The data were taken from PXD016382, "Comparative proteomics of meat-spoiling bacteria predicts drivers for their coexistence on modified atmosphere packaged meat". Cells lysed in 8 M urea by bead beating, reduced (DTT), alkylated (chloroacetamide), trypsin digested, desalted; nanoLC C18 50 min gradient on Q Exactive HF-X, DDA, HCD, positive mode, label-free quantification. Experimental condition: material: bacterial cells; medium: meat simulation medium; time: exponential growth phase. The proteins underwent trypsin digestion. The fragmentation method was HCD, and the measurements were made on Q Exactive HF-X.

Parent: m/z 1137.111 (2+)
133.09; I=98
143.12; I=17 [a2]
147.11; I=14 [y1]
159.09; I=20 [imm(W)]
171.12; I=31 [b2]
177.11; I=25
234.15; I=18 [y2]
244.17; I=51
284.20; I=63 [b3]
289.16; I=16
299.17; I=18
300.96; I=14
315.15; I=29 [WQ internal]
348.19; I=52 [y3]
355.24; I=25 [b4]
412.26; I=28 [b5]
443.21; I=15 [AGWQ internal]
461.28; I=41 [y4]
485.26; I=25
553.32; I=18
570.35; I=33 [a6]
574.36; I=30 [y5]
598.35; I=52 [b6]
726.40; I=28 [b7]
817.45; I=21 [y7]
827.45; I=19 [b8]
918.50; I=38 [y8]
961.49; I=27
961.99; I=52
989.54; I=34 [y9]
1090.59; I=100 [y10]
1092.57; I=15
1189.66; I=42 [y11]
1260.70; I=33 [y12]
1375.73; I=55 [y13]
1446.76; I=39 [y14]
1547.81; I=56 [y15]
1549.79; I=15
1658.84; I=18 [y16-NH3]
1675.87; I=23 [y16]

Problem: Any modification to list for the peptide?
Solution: No reportable modification.

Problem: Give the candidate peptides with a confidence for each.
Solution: AVLAGWQTADAVTATNELLNSK
Confidence: 99%
Other possibilities: none found

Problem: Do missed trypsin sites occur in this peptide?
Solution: No missed sites.

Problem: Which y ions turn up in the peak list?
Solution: y1, y2, y3, y4, y5, y7, y8, y9, y10, y11, y12, y13, y14, y15 and y16.

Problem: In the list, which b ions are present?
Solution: b2, b3, b4, b5, b6, b7 and b8.